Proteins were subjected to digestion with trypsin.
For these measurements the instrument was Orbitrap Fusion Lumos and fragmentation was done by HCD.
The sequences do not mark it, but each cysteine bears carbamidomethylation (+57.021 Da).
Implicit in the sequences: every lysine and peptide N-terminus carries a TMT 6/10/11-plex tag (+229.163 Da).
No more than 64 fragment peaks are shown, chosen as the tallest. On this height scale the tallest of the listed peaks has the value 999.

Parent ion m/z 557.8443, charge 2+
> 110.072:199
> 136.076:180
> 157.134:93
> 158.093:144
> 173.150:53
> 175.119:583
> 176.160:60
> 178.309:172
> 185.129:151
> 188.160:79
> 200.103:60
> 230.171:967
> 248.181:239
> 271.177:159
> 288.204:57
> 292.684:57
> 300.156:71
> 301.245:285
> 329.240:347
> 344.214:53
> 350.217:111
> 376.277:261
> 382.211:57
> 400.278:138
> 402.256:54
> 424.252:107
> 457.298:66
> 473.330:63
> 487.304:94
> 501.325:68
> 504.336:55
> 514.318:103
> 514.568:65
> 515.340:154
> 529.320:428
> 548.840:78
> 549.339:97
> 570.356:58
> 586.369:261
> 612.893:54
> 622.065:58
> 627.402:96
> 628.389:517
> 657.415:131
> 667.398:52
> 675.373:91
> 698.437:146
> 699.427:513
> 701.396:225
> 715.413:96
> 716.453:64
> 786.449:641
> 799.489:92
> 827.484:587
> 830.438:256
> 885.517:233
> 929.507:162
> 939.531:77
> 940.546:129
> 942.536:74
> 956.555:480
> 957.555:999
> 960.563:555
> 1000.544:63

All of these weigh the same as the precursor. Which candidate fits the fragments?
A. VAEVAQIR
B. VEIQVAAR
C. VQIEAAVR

(A)

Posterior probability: 0.99
Peaks accounted for:
* 175.119 = y1
* 288.204 = y2
* 487.304 = y4
* 586.369 = y5
* 715.413 = y6
* 786.449 = y7
* 329.240 = b1
* 400.278 = b2
* 529.320 = b3
* 628.389 = b4
* 699.427 = b5
* 827.484 = b6
* 158.093 = y1-NH3
* 271.177 = y2-NH3
* 301.245 = a1
* 501.325 = a3
* 799.489 = a6
* 548.840 = parent-H2O^2+
* 200.103 = int(AQ)
* 300.156 = int(AEV)
* 230.171 = cleaved tag
* 549.339 = parent-H2O^2+ 13C